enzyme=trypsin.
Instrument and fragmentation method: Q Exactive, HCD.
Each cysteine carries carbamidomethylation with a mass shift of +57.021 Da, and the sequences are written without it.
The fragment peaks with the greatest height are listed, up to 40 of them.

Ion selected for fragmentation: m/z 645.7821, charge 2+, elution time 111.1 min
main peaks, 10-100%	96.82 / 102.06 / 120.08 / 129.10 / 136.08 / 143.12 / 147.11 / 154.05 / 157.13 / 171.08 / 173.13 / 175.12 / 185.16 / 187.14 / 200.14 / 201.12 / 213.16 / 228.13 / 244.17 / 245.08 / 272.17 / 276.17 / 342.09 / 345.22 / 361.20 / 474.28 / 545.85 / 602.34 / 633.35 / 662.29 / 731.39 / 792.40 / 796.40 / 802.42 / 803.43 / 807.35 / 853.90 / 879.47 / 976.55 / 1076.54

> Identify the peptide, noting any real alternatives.
EDDEAEQIWR - 99%

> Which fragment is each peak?
175.12: y1; 361.20: y2; 474.28: y3; 602.34: y4; 731.39: y5; 802.42: y6; 245.08: b2; 342.09: b3-H2O; 102.06: a1

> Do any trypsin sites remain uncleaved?
No missed sites.